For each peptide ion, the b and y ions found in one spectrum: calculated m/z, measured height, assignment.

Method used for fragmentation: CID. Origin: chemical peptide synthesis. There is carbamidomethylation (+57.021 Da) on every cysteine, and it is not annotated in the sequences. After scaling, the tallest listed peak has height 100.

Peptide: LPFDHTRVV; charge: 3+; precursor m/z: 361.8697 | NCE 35
• (211.144, 2) [b2]
• (305.653, 2) [b5^2]
• (306.185, 2) [y5^2]
• (356.177, 12) [b6^2]
• (437.233, 14) [y7^2]
• (474.303, 2) [y4]
• (485.759, 100) [y8^2]

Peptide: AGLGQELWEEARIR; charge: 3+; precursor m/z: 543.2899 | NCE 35
• (242.150, 3) [b3]
• (299.171, 2) [b4]
• (387.217, 2) [y6^2]
• (427.230, 2) [b5]
• (444.304, 1) [y3]
• (480.257, 6) [y7^2]
• (515.341, 1) [y4]
• (536.799, 17) [y8^2]
• (601.320, 18) [y9^2]
• (665.349, 13) [y10^2]
• (693.860, 100) [y11^2]
• (750.402, 16) [y12^2]
• (778.913, 12) [y13^2]

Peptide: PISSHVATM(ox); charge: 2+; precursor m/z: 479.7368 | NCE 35
• (166.053, 37) [y1]
• (211.144, 22) [b2]
• (267.101, 43) [y2]
• (298.176, 3) [b3]
• (311.171, 3) [b6^2]
• (331.152, 1) [y6^2]
• (338.138, 28) [y3]
• (346.690, 7) [b7^2]
• (374.668, 3) [y7^2]
• (385.208, 2) [b4]
• (397.214, 10) [b8^2]
• (431.210, 2) [y8^2]
• (437.206, 21) [y4]
• (522.267, 19) [b5]
• (574.265, 4) [y5]
• (621.336, 48) [b6]
• (661.297, 6) [y6]
• (692.373, 46) [b7]
• (748.329, 100) [y7]
• (793.420, 40) [b8]
• (861.413, 8) [y8]

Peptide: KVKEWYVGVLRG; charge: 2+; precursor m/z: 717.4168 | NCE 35
• (228.171, 6) [b2]
• (232.140, 2) [y2]
• (345.224, 8) [y3]
• (356.266, 10) [b3]
• (444.293, 9) [y4]
• (467.263, 28) [b7^2]
• (485.308, 9) [b4]
• (495.774, 2) [b8^2]
• (501.314, 49) [y5]
• (539.788, 1) [y9^2]
• (545.308, 2) [b9^2]
• (600.383, 37) [y6]
• (601.850, 16) [b10^2]
• (603.835, 63) [y10^2]
• (653.369, 76) [y11^2]
• (671.388, 20) [b5]
• (679.901, 20) [b11^2]
• (763.446, 57) [y7]
• (834.451, 11) [b6]
• (933.519, 22) [b7]
• (949.525, 100) [y8]
• (990.541, 4) [b8]
• (1078.568, 79) [y9]
• (1089.609, 8) [b9]
• (1202.693, 3) [b10]
• (1206.663, 30) [y10]
• (1305.731, 12) [y11]

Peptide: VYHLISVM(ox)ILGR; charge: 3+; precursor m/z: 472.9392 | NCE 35
• (173.116, 1) [y3^2]
• (175.119, 2) [y1]
• (200.603, 2) [b3^2]
• (229.658, 9) [y4^2]
• (232.140, 40) [y2]
• (303.176, 68) [y5^2]
• (313.687, 2) [b5^2]
• (345.224, 66) [y3]
• (352.710, 20) [y6^2]
• (357.203, 2) [b6^2]
• (396.226, 38) [y7^2]
• (400.198, 2) [b3]
• (406.737, 25) [b7^2]
• (452.768, 5) [y8^2]
• (458.309, 100) [y4]
• (480.255, 21) [b8^2]
• (509.310, 1) [y9^2]
• (513.282, 6) [b4]
• (536.797, 30) [b9^2]
• (577.839, 4) [y10^2]
• (593.339, 14) [b10^2]
• (605.344, 66) [y5]
• (626.366, 25) [b5]
• (659.371, 1) [y11^2]
• (704.412, 1) [y6]
• (713.398, 18) [b6]
• (791.444, 3) [y7]
• (812.466, 12) [b7]
• (959.502, 12) [b8]
• (1072.586, 6) [b9]

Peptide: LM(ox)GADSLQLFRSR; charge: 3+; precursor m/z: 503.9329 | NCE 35
• (175.119, 2) [y1]
• (261.127, 4) [b2]
• (339.706, 3) [y5^2]
• (389.185, 2) [b4]
• (403.735, 9) [y6^2]
• (460.277, 14) [y7^2]
• (561.307, 5) [y9^2]
• (591.244, 17) [b6]
• (596.825, 3) [y10^2]
• (625.336, 100) [y11^2]
• (668.340, 2) [b12^2]
• (698.854, 33) [y12^2]
• (704.328, 11) [b7]
• (806.463, 1) [y6]
• (832.387, 2) [b8]

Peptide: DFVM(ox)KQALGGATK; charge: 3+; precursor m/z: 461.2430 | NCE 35
• (147.113, 3) [y1]
• (217.124, 5) [y5^2]
• (248.160, 1) [y2]
• (263.103, 22) [b2]
• (273.666, 12) [y6^2]
• (309.184, 3) [y7^2]
• (319.198, 2) [y3]
• (362.171, 7) [b3]
• (373.214, 5) [y8^2]
• (376.219, 17) [y4]
• (383.184, 18) [b6^2]
• (418.702, 50) [b7^2]
• (433.241, 100) [y5]
• (437.261, 8) [y9^2]
• (475.244, 45) [b8^2]
• (503.755, 10) [b9^2]
• (509.206, 8) [b4]
• (510.779, 26) [y10^2]
• (532.266, 3) [b10^2]
• (546.325, 39) [y6]
• (560.313, 76) [y11^2]
• (617.362, 19) [y7]
• (618.308, 15) [b12^2]
• (633.847, 2) [y12^2]
• (637.301, 5) [b5]
• (745.420, 1) [y8]
• (765.360, 4) [b6]
• (836.397, 14) [b7]

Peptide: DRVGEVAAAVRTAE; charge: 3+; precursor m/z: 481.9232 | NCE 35
• (148.060, 4) [y1]
• (214.616, 4) [b4^2]
• (219.098, 2) [y2]
• (320.145, 3) [y3]
• (323.680, 6) [y6^2]
• (328.672, 1) [b6^2]
• (359.198, 13) [y7^2]
• (364.190, 15) [b7^2]
• (394.717, 5) [y8^2]
• (399.709, 25) [b8^2]
• (428.225, 2) [b4]
• (435.227, 40) [b9^2]
• (444.251, 4) [y9^2]
• (476.246, 11) [y4]
• (557.268, 4) [b5]
• (562.812, 17) [b11^2]
• (575.315, 30) [y5]
• (586.817, 7) [y12^2]
• (613.336, 17) [b12^2]
• (646.352, 19) [y6]
• (648.855, 100) [b13^2]
• (656.336, 10) [b6]
• (664.868, 2) [y13^2]
• (717.389, 8) [y7]
• (727.373, 7) [b7]
• (788.426, 1) [y8]
• (798.410, 5) [b8]
• (869.448, 2) [b9]

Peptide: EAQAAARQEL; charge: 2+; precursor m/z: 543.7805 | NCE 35
• (201.087, 7) [b2]
• (261.145, 4) [y2]
• (329.146, 13) [b3]
• (344.193, 2) [y6^2]
• (389.203, 6) [y3]
• (400.183, 11) [b4]
• (413.712, 11) [b8^2]
• (443.741, 28) [y8^2]
• (471.220, 20) [b5]
• (478.233, 100) [b9^2]
• (616.341, 24) [y5]
• (687.378, 23) [y6]
• (698.358, 18) [b7]
• (758.416, 22) [y7]
• (826.417, 15) [b8]
• (886.474, 8) [y8]
• (955.459, 5) [b9]

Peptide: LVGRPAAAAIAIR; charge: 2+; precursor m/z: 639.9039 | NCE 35
• (213.160, 3) [b2]
• (270.181, 1) [b3]
• (288.203, 2) [y2]
• (359.240, 2) [y3]
• (368.727, 1) [b8^2]
• (404.245, 6) [b9^2]
• (426.282, 22) [b4]
• (427.266, 7) [y9^2]
• (460.787, 5) [b10^2]
• (472.324, 2) [y4]
• (496.306, 7) [b11^2]
• (505.317, 3) [y10^2]
• (533.828, 4) [y11^2]
• (543.361, 4) [y5]
• (552.848, 2) [b12^2]
• (583.362, 3) [y12^2]
• (594.372, 3) [b6]
• (614.398, 6) [y6]
• (665.409, 1) [b7]
• (685.436, 6) [y7]
• (736.446, 3) [b8]
• (756.473, 4) [y8]
• (807.484, 13) [b9]
• (853.525, 100) [y9]
• (920.568, 11) [b10]
• (991.605, 17) [b11]
• (1009.627, 4) [y10]
• (1104.689, 17) [b12]

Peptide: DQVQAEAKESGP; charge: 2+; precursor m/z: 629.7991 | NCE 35
• (244.093, 38) [b2]
• (260.124, 16) [y3]
• (343.161, 39) [b3]
• (389.167, 22) [y4]
• (435.719, 6) [b8^2]
• (458.722, 48) [y9^2]
• (471.220, 18) [b4]
• (500.241, 10) [b9^2]
• (508.256, 15) [y10^2]
• (517.262, 54) [y5]
• (542.257, 72) [b5]
• (543.757, 49) [b10^2]
• (572.267, 78) [b11^2]
• (588.299, 76) [y6]
• (671.299, 33) [b6]
• (717.341, 66) [y7]
• (742.337, 42) [b7]
• (788.378, 96) [y8]
• (870.432, 23) [b8]
• (916.437, 61) [y9]
• (999.474, 49) [b9]
• (1015.505, 43) [y10]
• (1086.506, 95) [b10]
• (1143.528, 100) [b11]

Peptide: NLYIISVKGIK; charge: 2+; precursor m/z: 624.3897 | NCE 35
• (228.134, 13) [b2]
• (260.197, 1) [y2]
• (317.218, 13) [y3]
• (372.753, 9) [y7^2]
• (391.198, 81) [b3]
• (429.295, 3) [y8^2]
• (445.313, 8) [y4]
• (504.282, 20) [b4]
• (510.826, 84) [y9^2]
• (544.382, 9) [y5]
• (567.368, 11) [y10^2]
• (631.414, 38) [y6]
• (704.398, 2) [b6]
• (744.498, 100) [y7]
• (803.466, 2) [b7]
• (857.582, 93) [y8]
• (988.583, 3) [b9]
• (1020.645, 77) [y9]
• (1101.667, 11) [b10]

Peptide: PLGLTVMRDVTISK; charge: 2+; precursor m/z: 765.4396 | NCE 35
• (234.145, 23) [y2]
• (268.166, 12) [b3]
• (347.229, 17) [y3]
• (381.250, 9) [b4]
• (434.757, 3) [b8^2]
• (448.277, 20) [y4]
• (482.297, 9) [b5]
• (492.271, 11) [b9^2]
• (524.795, 5) [y9^2]
• (541.805, 8) [b10^2]
• (547.345, 48) [y5]
• (575.318, 7) [y10^2]
• (581.366, 9) [b6]
• (592.329, 33) [b11^2]
• (631.860, 8) [y11^2]
• (648.871, 17) [b12^2]
• (660.371, 63) [y12^2]
• (662.372, 15) [y6]
• (692.387, 23) [b13^2]
• (712.406, 8) [b7]
• (716.913, 27) [y13^2]
• (818.473, 17) [y7]
• (868.507, 11) [b8]
• (949.514, 24) [y8]
• (983.534, 75) [b9]
• (1048.582, 17) [y9]
• (1082.603, 44) [b10]
• (1149.630, 37) [y10]
• (1183.650, 48) [b11]
• (1262.714, 4) [y11]
• (1296.734, 100) [b12]
• (1319.735, 16) [y12]
• (1383.766, 27) [b13]
• (1432.819, 1) [y13]